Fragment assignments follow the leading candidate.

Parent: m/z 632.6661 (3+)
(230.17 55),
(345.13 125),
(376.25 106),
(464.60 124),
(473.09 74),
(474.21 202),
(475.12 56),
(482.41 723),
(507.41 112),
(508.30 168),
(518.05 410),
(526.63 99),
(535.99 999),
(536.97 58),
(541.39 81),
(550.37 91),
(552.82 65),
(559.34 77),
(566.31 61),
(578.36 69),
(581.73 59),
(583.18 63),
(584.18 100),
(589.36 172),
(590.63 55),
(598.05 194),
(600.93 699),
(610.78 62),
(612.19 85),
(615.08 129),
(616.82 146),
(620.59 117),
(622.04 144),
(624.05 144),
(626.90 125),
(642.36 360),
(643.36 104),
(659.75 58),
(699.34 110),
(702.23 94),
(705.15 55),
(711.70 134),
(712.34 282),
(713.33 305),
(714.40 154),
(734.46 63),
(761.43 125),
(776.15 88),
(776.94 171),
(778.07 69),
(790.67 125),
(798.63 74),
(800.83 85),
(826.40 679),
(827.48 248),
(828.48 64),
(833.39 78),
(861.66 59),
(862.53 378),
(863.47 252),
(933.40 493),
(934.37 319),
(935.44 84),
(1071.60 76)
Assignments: y3 at 345.13, y4 at 474.21, y6 at 702.23, y7 at 862.53, y8 at 933.40, y9(2+) at 535.99, b4 at 642.36, b5 at 713.33, b6 at 826.40, b7(2+) at 482.41, b8(2+) at 518.05, b9(2+) at 598.05, b11(2+) at 712.34, b13(2+) at 833.39, b14(2+) at 861.66, parent-18(3+) at 626.90, y4 isotope at 475.12, b4 isotope at 643.36, b5 isotope at 714.40, b6 isotope at 827.48, y7 isotope at 863.47, y8 isotope at 934.37
Interpretation: [+229.1629]-ISPDAIHAC[+57.0215]LDEIGR
How sure: secure
Chemical formula: C78[13C]4H135N22[15N]O26S
Intensity explained: 59%
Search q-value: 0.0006
Source protein: V-type proton ATPase subunit a (PAPYR_10425, A0ABQ8U8U1)
Taxon: Paratrimastix pyriformis
Cleavage: one end was not made by the enzyme

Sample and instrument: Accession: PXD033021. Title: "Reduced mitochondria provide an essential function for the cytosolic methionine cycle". This sample is of Paratrimastix pyriformis origin. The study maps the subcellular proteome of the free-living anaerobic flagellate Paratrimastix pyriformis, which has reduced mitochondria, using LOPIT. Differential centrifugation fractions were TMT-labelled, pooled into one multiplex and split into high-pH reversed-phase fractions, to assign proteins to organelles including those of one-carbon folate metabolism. The sample: material: cells; tmt channels: differential centrifugation subcellular fractions (LOPIT). Digestion was done with trypsin. Run on Orbitrap Fusion, fragmented with CID. Low-resolution MS/MS; allow 0.5 m/z on fragment masses.